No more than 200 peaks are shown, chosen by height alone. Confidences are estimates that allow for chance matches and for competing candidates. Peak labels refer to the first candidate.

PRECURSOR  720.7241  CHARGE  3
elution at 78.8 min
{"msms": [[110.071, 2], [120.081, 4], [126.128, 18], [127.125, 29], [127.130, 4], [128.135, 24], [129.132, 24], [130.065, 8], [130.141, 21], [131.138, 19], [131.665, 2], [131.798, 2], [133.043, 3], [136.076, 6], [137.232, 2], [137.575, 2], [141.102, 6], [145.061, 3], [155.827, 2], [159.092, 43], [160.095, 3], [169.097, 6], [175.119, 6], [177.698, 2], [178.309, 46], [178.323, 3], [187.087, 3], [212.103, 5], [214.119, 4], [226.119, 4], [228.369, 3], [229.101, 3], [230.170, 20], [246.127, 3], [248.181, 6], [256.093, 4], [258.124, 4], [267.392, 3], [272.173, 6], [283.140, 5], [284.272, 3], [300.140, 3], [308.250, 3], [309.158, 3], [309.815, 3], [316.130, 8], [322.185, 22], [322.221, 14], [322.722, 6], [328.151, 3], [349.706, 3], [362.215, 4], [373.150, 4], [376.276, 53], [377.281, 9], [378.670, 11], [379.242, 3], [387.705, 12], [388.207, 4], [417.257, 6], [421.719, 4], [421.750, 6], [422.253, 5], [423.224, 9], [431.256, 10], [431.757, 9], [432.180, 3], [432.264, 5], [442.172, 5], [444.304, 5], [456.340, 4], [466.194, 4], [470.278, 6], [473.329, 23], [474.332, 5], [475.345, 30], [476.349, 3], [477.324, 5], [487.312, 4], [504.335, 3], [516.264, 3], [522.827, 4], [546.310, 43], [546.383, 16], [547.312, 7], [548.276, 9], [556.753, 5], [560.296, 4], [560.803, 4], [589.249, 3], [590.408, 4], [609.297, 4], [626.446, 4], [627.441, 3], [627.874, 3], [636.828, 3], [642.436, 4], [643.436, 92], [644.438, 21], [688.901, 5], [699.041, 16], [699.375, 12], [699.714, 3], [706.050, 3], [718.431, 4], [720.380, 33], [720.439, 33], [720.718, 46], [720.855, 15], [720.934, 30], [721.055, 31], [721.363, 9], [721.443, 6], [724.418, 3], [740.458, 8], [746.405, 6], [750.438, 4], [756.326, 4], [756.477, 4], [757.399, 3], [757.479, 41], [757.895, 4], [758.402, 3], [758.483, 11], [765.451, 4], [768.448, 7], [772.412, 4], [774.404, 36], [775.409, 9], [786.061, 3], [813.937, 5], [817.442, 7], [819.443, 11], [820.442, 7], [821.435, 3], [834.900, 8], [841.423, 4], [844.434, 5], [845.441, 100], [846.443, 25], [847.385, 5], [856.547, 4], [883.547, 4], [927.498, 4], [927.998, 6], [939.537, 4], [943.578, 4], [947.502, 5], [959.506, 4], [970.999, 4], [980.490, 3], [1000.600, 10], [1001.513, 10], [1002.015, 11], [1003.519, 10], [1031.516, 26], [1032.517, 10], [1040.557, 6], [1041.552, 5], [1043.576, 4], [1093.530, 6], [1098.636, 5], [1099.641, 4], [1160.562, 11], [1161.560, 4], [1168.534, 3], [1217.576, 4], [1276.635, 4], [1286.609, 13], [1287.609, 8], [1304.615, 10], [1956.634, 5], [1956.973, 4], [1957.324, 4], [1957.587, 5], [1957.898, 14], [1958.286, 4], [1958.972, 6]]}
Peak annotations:
- 376.276: y(1) +K[+229.1629]
- 475.345: y(2) +V
- 546.383: y(3) +A
- 643.436: y(4) +P
- 322.221: y(4)²⁺
- 757.479: y(5) +N
- 379.242: y(5)²⁺
- 856.547: y(6) +V
- 943.578: y(7) +S
- 1000.600: y(8) +G
- 546.310: b(3) +[+229.1629]-TTN
- 774.404: b(5) +PM
- 845.441: b(6) +A
- 1031.516: b(7) +W
- 1160.562: b(8) +E
- 1217.576: b(9) +G
- 1304.615: b(10) +S
- 740.458: y(5)-NH3
- 1286.609: b(10)-H2O
- 746.405: a(5)
- 817.442: a(6)
- 1003.519: a(7)
- 141.102: int PA-CO
- 145.061: int GS
- 169.097: int PA
- 212.103: int NP
- 214.119: int VN
- 229.101: int PM
- 258.124: int AW
- 283.140: int NPA
- 300.140: int PMA
- 316.130: int WE
- 373.150: int WEG
- 159.092: imm. W
- 230.170: cleaved tag
- 126.128: tag reporter
- 127.125: tag reporter
- 127.130: tag reporter
- 128.135: tag reporter
- 129.132: tag reporter
- 130.141: tag reporter
- 131.138: tag reporter
- 160.095: imm. W isotope
- 322.722: y(4)²⁺ isotope
- 377.281: y(1) isotope
- 476.349: y(2) isotope
- 547.312: b(3) isotope
- 644.438: y(4) isotope
- 758.483: y(5) isotope
- 775.409: b(5) isotope
- 846.443: b(6) isotope
- 1032.517: b(7) isotope
- 1161.560: b(8) isotope
- 1287.609: b(10)-H2O isotope
Top hit: [+229.1629]-TTNPMAWEGSVNPAVK[+229.1629] - firm
Monoisotopic mass: 2159.1451 Da
Share of listed intensity explained: 52%
Bond coverage: 12 of 15
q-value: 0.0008
Protein: 3-ketoacyl-CoA thiolase 2, peroxisomal (PED1, Q56WD9)
Species: Arabidopsis thaliana
Cleavage: one end was not made by the enzyme
Order not fixed by the main ion series: T1-N3, P4-M5

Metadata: Source species: Arabidopsis thaliana. Experimental condition: strain: Col-4; material: seedlings; genotype: wild type; medium: half-strength Murashige and Skoog, 1% sucrose, agar; fraction: 5. Proteins were cut into peptides with trypsin. Instrument = Orbitrap Fusion Lumos; fragmentation = HCD.